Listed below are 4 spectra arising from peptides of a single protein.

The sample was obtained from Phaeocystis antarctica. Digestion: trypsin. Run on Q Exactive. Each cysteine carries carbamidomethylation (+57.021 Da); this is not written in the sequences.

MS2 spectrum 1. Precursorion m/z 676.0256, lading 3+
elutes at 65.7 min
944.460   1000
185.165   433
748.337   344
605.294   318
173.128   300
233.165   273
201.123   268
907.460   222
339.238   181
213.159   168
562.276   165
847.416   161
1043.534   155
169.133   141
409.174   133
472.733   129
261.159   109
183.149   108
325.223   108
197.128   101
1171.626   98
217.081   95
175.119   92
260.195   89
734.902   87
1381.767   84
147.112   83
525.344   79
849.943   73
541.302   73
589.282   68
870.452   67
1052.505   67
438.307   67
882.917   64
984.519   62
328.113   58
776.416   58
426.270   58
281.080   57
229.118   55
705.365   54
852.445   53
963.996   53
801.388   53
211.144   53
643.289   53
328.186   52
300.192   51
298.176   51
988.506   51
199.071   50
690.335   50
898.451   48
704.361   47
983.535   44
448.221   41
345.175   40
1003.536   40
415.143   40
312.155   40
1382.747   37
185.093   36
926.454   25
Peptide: VLDTESPIKVPVGEGCLGR
Estimated confidence: high
Peak annotations:
- y9, 944.46
- a2, 185.17
- y7, 748.34
- internal LD-CO, 201.12
- y17++, 907.46
- internal PIK, 339.24
- b2, 213.16
- y5, 562.28
- y8, 847.42
- y10, 1043.53
- internal VP-CO, 169.13
- y9++, 472.73
- internal PI-CO, 183.15
- internal KVP, 325.22
- internal VP, 197.13
- y11, 1171.63
- internal DT, 217.08
- y1, 175.12
- y14++, 734.90
- y13, 1381.77
- y16++, 849.94
- internal PIKV, 438.31
- internal SPIK, 426.27
- internal LD, 229.12
- y18++, 964.00
- internal PI, 211.14
- b3, 328.19
- a3, 300.19
- internal SPI, 298.18
- internal DT-H2O, 199.07
- y17-H2O++, 898.45
- b9, 983.54
- internal SP, 185.09
- y9-H2O, 926.45

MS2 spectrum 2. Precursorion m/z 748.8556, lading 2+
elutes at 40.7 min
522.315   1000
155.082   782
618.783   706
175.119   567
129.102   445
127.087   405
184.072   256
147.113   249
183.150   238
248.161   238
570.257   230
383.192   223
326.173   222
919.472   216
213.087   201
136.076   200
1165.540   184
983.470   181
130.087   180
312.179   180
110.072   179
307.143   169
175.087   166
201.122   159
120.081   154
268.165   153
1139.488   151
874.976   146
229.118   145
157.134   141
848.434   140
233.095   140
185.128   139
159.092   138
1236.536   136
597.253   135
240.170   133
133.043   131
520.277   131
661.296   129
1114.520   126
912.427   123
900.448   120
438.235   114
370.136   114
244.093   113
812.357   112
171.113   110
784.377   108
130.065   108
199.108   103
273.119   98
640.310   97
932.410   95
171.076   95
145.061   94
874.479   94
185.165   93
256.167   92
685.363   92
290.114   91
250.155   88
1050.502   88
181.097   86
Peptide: GPIDMAQM[Oxidation]DPIHR
Estimated confidence: high
Peak annotations:
- y4, 522.32
- b2, 155.08
- y1, 175.12
- a2, 127.09
- b4, 383.19
- internal PID, 326.17
- y8-CH4SO, 919.47
- y10-CH4SO, 1165.54
- y8, 983.47
- y2, 312.18
- immonium H, 110.07
- b3, 268.17
- y7-CH4SO, 848.43
- a3, 240.17
- y9, 1114.52
- y7, 912.43
- y6, 784.38
- b3-H2O, 250.16

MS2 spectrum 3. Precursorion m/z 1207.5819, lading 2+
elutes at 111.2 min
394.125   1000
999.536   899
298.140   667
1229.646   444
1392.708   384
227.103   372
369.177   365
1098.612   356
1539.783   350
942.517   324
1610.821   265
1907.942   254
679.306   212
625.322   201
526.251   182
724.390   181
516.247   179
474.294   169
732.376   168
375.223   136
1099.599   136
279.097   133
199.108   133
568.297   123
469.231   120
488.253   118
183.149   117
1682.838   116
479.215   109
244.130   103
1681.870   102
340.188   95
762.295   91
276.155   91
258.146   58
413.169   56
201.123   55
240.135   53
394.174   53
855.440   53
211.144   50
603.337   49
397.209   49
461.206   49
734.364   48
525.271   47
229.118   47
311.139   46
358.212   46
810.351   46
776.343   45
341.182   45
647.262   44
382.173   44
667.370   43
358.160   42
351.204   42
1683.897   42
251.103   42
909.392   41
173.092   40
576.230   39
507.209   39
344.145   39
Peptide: YDDLPEAAFYMVGPIEEVVEK
Estimated confidence: high
Peak annotations:
- b3, 394.13
- y9, 999.54
- internal PEA, 298.14
- y11, 1229.65
- y12, 1392.71
- internal PE, 227.10
- internal PEAA, 369.18
- y10, 1098.61
- y13, 1539.78
- y8, 942.52
- y14, 1610.82
- y17, 1907.94
- internal PEAAFY, 679.31
- internal PEAAF, 516.25
- y4, 474.29
- y6, 732.38
- y3, 375.22
- b2, 279.10
- internal PE-CO, 199.11
- internal PIEEV, 568.30
- internal PIEE, 469.23
- internal LP-CO, 183.15
- a4, 479.22
- y15, 1681.87
- internal LPE, 340.19
- y2, 276.16
- y2-H2O, 258.15
- internal DL-CO, 201.12
- internal LP, 211.14
- y5, 603.34
- internal GPIE, 397.21
- internal DL, 229.12
- internal FY, 311.14
- internal AFY, 382.17
- internal PIEEVV, 667.37
- internal EEV, 358.16
- a2, 251.10
- b4, 507.21
- internal DDL, 344.15

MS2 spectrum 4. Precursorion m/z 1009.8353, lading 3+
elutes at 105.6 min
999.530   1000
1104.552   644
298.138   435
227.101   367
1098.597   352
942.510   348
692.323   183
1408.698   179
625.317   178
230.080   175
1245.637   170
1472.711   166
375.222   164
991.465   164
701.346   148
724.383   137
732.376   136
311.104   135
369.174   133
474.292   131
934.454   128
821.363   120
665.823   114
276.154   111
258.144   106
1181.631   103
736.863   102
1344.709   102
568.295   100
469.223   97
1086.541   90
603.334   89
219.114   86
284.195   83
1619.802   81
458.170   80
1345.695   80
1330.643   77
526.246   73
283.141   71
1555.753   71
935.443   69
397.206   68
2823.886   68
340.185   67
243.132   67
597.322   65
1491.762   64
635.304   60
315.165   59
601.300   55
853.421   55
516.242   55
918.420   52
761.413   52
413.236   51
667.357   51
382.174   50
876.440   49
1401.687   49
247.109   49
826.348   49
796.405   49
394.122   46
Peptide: GLLEGKYDDLPEAAFYM[Oxidation]VGPIEEVVEK
Estimated confidence: high
Peak annotations:
- y9, 999.53
- b10, 1104.55
- internal PEA, 298.14
- internal PE, 227.10
- y10, 1098.60
- y8, 942.51
- y12, 1408.70
- y11, 1245.64
- b14, 1472.71
- y3, 375.22
- b9, 991.47
- b13++, 701.35
- y6, 732.38
- internal YM[Oxidation], 311.10
- internal PEAA, 369.17
- y4, 474.29
- b12++, 665.82
- y2, 276.15
- y2-H2O, 258.14
- y11-CH4SO, 1181.63
- b14++, 736.86
- internal PIEEV, 568.30
- internal PIEE, 469.22
- b10-H2O, 1086.54
- y5, 603.33
- internal M[Oxidation]V-CO, 219.11
- b3, 284.20
- b15, 1619.80
- internal FYM[Oxidation], 458.17
- b12, 1330.64
- y13, 1555.75
- internal GPIE, 397.21
- internal LPE, 340.19
- internal LE, 243.13
- y13-CH4SO, 1491.76
- internal EGK, 315.17
- b11++, 601.30
- internal PEAAF, 516.24
- b7, 761.41
- b4, 413.24
- internal AFY, 382.17
- b8, 876.44
- b13, 1401.69
- internal M[Oxidation]V, 247.11
- internal YDD, 394.12

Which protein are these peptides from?
ATP synthase subunit beta (PANT1444_LOCUS20575, A0A7S0I4T9).

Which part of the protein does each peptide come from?
VLDTESPIKVPVGEGCLGR (93-111), GPIDMAQMDPIHR (124-136), GLLEGKYDDLPEAAFYMVGPIEEVVEK (460-486), YDDLPEAAFYMVGPIEEVVEK (466-486).

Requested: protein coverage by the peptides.
59 of 499 residues (12%).